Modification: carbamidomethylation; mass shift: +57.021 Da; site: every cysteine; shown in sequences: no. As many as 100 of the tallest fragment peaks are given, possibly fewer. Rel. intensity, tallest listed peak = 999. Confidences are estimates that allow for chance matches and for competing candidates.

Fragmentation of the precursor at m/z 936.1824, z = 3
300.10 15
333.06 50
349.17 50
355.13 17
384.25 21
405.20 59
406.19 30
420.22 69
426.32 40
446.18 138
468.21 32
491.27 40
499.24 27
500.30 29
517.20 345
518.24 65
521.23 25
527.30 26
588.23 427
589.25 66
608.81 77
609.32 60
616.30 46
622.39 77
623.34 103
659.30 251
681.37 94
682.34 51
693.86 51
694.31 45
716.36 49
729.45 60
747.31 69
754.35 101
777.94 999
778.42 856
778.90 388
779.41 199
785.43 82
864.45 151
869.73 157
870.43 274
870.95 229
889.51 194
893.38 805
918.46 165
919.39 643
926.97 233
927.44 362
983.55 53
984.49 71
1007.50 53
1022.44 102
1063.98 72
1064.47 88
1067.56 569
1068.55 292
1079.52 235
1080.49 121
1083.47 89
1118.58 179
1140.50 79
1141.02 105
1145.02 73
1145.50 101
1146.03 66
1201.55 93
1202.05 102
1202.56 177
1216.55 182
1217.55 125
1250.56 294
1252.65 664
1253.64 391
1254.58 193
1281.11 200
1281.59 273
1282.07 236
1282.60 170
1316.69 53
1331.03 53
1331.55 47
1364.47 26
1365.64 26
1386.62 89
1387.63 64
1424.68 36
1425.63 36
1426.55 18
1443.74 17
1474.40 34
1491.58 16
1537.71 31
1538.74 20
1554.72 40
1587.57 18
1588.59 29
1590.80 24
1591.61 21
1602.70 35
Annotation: 420.22 (b7++); 426.32 (b3); 777.94 (b14++); 785.43 (y7); 870.43 (b16++); 918.46 (b8-H2O); 919.39 (b17++); 926.97 (y18-H2O++); 984.49 (y19++); 1007.50 (b9); 1067.56 (y10); 1068.55 (y10 isotope); 1202.56 (b11-NH3); 1216.55 (b23++); 1252.65 (y12); 1253.64 (y12 isotope); 1281.59 (b24++); 1316.69 (b25++); 1424.68 (y14); 1425.63 (y14 isotope); 1554.72 (b14)
Peptide call: LRREGQVPAVLYGDGKPANPLSLEAR
ID confidence: 90%
Modifications: none
Calculated monoisotopic mass: 2805.5250 Da
Explained intensity: 37%
Measured neutral mass: 2805.525 Da
Stretches of unproven order: L1-R3, E4-V7, P8-A9, V10-Y12, G13-D14, G15-K16, A18-N19, P20-L23

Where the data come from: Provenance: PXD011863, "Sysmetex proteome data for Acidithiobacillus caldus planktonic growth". This sample is of Acidithiobacillus caldus origin. The sample: material: planktonic cells. Enzymatic digestion was performed using trypsin. These spectra were measured on LTQ Orbitrap Elite. The fragment scans are low resolution (about ±0.5 m/z).